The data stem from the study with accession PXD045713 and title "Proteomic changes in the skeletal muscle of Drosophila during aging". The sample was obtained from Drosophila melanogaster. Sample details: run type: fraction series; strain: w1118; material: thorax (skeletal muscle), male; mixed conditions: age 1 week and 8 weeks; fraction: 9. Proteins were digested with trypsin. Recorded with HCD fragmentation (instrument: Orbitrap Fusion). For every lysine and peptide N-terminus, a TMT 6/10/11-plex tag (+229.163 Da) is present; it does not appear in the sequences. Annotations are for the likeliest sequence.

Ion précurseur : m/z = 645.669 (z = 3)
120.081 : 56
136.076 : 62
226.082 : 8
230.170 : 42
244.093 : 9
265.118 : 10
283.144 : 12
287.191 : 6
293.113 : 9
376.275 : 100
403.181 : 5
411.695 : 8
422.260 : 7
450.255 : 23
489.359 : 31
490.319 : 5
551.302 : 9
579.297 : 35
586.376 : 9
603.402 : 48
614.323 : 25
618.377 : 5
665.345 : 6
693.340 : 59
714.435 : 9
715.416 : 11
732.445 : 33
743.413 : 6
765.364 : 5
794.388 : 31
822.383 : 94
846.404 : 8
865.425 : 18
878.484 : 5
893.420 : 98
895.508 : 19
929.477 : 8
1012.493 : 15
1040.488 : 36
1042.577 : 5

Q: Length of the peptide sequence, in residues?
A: Number of residues: 12.

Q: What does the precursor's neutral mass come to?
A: Mass (neutral) 1933.985 Da, computed as (m/z − 1.00728) × 3.

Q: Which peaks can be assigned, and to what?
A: 120.081 (imm(F)); 136.076 (imm(Y)); 226.082 (EN-H2O internal); 230.170 (whole tag); 244.093 (EN internal); 265.118 (YE-CO internal); 287.191 (b1); 293.113 (YE internal); 376.275 (y1); 422.260 (a2); 450.255 (b2); 489.359 (y2); 551.302 (a3); 579.297 (b3); 586.376 (y3-NH3); 603.402 (y3); 665.345 (a4); 693.340 (b4); 714.435 (y4-H2O); 715.416 (y4-NH3); 732.445 (y4); 794.388 (a5); 822.383 (b5); 865.425 (a6); 878.484 (y5-NH3); 893.420 (b6); 895.508 (y5); 1012.493 (a7); 1040.488 (b7); 1042.577 (y6)

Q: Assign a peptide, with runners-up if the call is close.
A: GYENEAFYENIK
Probability correct: 99%

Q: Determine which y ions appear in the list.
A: y1, y2, y3, y4, y5 and y6.

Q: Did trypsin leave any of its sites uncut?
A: No site was missed.

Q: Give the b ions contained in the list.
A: b1, b2, b3, b4, b5, b6 and b7.

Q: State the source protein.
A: phosphatidylinositol-3,5-bisphosphate 3-phosphatase (Mtmr6, Q8MLR7), residues 325 to 336.